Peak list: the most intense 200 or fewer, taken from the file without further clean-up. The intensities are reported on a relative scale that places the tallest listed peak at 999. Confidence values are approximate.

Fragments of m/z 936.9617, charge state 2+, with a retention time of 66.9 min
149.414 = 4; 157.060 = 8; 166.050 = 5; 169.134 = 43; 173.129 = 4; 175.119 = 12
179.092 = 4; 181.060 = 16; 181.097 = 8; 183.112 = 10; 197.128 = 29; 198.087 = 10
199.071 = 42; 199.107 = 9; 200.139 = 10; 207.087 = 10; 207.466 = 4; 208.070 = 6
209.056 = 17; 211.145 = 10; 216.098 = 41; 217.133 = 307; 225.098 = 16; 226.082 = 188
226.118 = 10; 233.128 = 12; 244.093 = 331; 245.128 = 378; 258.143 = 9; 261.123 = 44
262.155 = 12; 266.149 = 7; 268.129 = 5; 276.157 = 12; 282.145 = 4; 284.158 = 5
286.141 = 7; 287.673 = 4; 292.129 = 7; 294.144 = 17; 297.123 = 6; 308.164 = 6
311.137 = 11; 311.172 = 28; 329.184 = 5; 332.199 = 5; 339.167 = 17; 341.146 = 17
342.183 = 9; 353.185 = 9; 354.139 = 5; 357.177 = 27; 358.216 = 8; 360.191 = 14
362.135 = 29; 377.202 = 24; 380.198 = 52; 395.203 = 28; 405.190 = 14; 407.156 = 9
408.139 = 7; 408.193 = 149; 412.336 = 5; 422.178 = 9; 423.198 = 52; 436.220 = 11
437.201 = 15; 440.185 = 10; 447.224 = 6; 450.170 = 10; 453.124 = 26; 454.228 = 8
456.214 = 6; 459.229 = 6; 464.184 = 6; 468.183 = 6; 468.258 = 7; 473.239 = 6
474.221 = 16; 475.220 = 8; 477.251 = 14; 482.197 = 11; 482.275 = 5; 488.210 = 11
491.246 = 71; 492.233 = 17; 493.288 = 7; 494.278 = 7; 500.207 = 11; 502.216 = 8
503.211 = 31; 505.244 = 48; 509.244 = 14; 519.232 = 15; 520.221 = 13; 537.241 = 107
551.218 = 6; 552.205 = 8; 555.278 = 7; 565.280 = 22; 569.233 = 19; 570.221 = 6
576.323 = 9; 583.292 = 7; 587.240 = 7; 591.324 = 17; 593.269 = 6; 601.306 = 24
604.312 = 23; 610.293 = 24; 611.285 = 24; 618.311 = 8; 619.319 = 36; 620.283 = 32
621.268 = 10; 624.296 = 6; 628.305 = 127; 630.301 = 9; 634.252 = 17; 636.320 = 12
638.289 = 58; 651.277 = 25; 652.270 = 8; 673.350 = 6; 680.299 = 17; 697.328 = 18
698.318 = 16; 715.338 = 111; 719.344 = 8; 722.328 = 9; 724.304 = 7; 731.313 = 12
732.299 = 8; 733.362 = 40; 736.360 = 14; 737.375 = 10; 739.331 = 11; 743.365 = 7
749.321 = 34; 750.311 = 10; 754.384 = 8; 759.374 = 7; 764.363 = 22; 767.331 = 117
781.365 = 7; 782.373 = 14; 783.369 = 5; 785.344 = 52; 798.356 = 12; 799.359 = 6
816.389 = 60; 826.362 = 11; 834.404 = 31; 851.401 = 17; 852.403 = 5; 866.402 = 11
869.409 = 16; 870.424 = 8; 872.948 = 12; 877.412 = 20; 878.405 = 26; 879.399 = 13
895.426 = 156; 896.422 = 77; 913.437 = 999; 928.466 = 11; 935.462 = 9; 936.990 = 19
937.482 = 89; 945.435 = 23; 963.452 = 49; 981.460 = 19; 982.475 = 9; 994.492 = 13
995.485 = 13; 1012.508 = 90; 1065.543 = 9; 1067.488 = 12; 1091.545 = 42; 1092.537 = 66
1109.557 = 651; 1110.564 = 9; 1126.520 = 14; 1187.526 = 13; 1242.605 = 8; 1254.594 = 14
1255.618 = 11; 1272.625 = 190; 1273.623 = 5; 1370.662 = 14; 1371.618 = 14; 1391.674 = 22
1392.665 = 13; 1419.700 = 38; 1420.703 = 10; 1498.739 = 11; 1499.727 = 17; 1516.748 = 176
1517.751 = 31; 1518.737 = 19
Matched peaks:
m/z 169.134: int. PV-CO
m/z 181.097: int. PT-H2O
m/z 197.128: int. PV
m/z 199.107: int. PT
m/z 207.087: int. SH-H2O
m/z 211.145: int. IP
m/z 216.098: a2
m/z 217.133: int. PF-CO
m/z 225.098: int. SH
m/z 226.082: b2-H2O
m/z 233.128: int. YP-CO
m/z 244.093: b2
m/z 245.128: int. PF
m/z 258.143: y2-H2O
m/z 261.123: int. YP
m/z 268.129: int. PTS-H2O
m/z 276.157: y2
m/z 286.141: int. PTS
m/z 311.137: int. FY
m/z 329.184: a3
m/z 339.167: b3-H2O
m/z 357.177: b3
m/z 358.216: int. IPF
m/z 360.191: int. YPV
m/z 377.202: y3
m/z 408.193: int. PFY
m/z 423.198: int. PTSH
m/z 436.220: b4-H2O
m/z 437.201: b4-NH3
m/z 454.228: b4
m/z 473.239: y4-H2O
m/z 474.221: y4-NH3
m/z 475.220: y4-NH3 iso1
m/z 482.197: int. HNTE
m/z 491.246: y4
m/z 505.244: int. PFYP
m/z 537.241: int. PTSHN
m/z 555.278: y10^2
m/z 583.292: b5-H2O
m/z 604.312: int. PFYPV
m/z 610.293: y5-H2O
m/z 611.285: y5-NH3
m/z 619.319: int. PVPTSH
m/z 628.305: y5
m/z 638.289: int. PTSHNT
m/z 697.328: y6-H2O
m/z 698.318: y6-NH3
m/z 715.338: y6
m/z 764.363: b6
m/z 816.389: y7
m/z 895.426: y8-H2O
m/z 896.422: y8-H2O iso1
m/z 913.437: y8
m/z 994.492: y9-H2O
m/z 995.485: y9-NH3
m/z 1012.508: y9
m/z 1091.545: y10-H2O
m/z 1092.537: y10-NH3
m/z 1109.557: y10
m/z 1110.564: y10 iso1
m/z 1272.625: y11
m/z 1273.623: y11 iso1
m/z 1419.700: y12
m/z 1420.703: y12 iso1
m/z 1498.739: y13-H2O
m/z 1499.727: y13-NH3
m/z 1516.748: y13
m/z 1517.751: y13 iso1
Best hit: ENIPFYPVPTSHNTEK, probability 0.99
PTMs: none; Theoretical neutral mass: 1871.9054 Da; Precursor error: +1.9 ppm; Share of listed intensity explained: 73%; Cleavages seen: 13 of 15; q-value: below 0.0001

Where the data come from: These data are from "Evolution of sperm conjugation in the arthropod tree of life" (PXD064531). Sample conditions: organism: Cuerna striata; material: spermatostyles (pooled from several males); extract: SDS-PAGE gel slice, in-gel tryptic digest; fraction: gel slice 2. The sample was digested using trypsin. MS instrument: Orbitrap Fusion Lumos.